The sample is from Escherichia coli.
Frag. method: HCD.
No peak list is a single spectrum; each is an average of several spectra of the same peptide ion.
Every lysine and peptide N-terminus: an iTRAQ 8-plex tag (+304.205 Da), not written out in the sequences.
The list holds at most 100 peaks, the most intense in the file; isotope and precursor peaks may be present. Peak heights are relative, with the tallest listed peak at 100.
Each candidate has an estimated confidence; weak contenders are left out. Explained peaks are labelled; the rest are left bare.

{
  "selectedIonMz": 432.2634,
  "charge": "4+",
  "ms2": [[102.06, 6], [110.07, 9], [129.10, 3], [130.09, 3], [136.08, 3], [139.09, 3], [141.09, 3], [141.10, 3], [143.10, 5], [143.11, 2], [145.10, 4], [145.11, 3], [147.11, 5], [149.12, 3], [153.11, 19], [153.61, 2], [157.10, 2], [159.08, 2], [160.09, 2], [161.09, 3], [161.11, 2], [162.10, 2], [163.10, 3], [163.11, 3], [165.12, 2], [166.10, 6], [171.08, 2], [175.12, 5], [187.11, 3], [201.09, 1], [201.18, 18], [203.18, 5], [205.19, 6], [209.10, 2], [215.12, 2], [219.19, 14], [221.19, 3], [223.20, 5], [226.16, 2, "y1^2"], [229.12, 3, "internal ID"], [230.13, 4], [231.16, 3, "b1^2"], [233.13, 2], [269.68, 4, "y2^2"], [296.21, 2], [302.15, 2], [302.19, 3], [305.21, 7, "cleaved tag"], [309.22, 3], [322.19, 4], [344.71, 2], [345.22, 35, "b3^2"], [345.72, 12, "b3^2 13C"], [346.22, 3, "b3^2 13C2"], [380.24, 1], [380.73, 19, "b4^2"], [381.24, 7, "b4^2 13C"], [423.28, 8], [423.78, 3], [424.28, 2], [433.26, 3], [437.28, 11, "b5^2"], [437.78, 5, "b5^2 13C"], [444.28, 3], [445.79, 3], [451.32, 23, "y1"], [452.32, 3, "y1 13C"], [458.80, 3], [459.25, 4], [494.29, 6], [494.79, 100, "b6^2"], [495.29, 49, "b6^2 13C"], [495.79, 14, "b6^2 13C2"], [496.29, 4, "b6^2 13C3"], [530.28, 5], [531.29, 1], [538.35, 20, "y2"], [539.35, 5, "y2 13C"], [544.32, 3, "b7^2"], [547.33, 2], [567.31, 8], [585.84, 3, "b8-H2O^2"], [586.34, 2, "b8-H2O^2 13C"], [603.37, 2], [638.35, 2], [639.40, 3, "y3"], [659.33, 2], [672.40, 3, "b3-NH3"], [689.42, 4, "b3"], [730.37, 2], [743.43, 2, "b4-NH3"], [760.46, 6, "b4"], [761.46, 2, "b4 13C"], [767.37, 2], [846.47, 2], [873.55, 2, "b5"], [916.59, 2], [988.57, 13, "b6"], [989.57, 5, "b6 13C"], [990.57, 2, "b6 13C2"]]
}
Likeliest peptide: RIDAIDVTSK
Reliability: 0.99
Formula: C61[13C]14H132N20[15N]2O23
Calculated mass: 1725.0246 Da
Bonds covered: 8 of 9
Order taken from the database: I2-D3